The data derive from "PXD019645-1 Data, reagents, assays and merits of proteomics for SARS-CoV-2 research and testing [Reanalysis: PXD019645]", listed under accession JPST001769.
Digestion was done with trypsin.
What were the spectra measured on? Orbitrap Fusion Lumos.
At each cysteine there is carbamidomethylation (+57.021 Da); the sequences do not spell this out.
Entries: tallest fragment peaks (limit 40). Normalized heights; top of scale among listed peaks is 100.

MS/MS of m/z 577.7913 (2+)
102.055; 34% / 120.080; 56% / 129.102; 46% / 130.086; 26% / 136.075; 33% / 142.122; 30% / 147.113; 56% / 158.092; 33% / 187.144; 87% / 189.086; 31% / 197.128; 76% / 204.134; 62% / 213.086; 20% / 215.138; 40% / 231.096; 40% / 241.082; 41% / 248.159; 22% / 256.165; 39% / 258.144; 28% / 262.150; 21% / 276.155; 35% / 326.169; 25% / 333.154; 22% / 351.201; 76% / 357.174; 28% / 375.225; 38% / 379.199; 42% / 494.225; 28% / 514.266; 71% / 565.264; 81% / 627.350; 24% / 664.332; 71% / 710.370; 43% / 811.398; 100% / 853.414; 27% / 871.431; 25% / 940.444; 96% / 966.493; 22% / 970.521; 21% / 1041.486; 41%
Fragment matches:
mz,ion
147.11,y1
248.16,y2
379.20,y3
494.23,y4
565.26,y5
664.33,y6
811.40,y7
940.44,y8
1041.49,y9
215.14,b2
129.10,y1-H2O
130.09,y1-NH3
197.13,b2-H2O
326.17,b3-H2O
187.14,a2
213.09,int(TE-H2O)
231.10,int(TE)
102.06,Imm-E
120.08,Imm-F
Best hit: LTEFVADMTK
How sure: 99%
Modifications: none | Molecular formula: C51H83N11O17S | Share of listed intensity explained: 57% | Cleavages seen: 9 of 9 | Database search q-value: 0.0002 | Observed mass: 1153.568 Da